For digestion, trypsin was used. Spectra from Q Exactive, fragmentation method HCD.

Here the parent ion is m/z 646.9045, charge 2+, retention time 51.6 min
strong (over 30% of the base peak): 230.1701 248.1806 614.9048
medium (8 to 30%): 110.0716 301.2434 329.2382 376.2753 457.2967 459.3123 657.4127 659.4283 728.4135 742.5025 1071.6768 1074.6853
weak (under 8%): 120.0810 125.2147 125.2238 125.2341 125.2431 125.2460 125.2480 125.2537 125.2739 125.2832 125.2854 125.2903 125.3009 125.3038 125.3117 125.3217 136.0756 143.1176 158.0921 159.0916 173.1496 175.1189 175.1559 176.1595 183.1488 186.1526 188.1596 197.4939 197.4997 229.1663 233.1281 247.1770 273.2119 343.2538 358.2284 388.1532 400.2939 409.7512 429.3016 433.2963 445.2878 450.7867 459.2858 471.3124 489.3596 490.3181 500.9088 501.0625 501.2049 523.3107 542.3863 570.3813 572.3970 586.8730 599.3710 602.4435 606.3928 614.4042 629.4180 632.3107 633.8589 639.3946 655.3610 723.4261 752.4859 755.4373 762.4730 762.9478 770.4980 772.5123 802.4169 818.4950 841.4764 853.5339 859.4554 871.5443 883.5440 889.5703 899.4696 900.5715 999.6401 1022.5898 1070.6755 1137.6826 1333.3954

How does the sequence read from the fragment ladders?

The precursor is at m/z 646.9045, its charge is 2+, and its neutral mass is 1291.794 Da.

For the y series, read from the C-terminus and start from water plus a proton (19.018):
y1 376.2753: +357.2575 = K(+229.16)
y2 523.3107: +147.0354 = M(+15.99)
y4 723.4261: +200.1154 = maybe L/I + S, or T + V; order not shown
From the last y ion to the intact peptide (MH+): 569.38 = a gap of unknown composition

b series (read from the N-terminus; start 1.007, a proton):
b1 329.2382: +328.2309 = V with the terminal +229.16
b2 457.2967: +128.0585 = Q
b3 570.3813: +113.0846 = L/I
b4 657.4127: +87.0314 = S
b5 770.4980: +113.0853 = L/I
What is left from the last b ion to MH+ less water: 504.29 = maybe K(+229.16) + M(+15.99); order not shown

Answer: the peptide is (tmt)-VQLSIM(ox)K(tmt), with calculated mass 1291.794 Da. The steps do not tell L from I, so the letters chosen there are not shown by the ladders.

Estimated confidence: high, 99%
Annotated peaks: 376.2753 [y1 +K(tmt)], 523.3107 [y2 +M(ox)], 723.4261 [y4 +SI], 329.2382 [b1 +(tmt)-V], 457.2967 [b2 +Q], 570.3813 [b3 +L], 657.4127 [b4 +S], 770.4980 [b5 +I], 459.3123 [y2-CH4SO], 572.3970 [y3-CH4SO], 659.4283 [y4-CH4SO], 772.5123 [y5-CH4SO], 818.4950 [y5-H2O], 409.7512 [y5-H2O(2+)], 900.5715 [y6-CH4SO], 752.4859 [b5-H2O], 853.5339 [b6-CH4SO], 301.2434 [a1], 429.3016 [a2], 542.3863 [a3], 629.4180 [a4], 742.5025 [a5], 614.9048 [parent-CH4SO(2+)], 230.1701 [intact tag]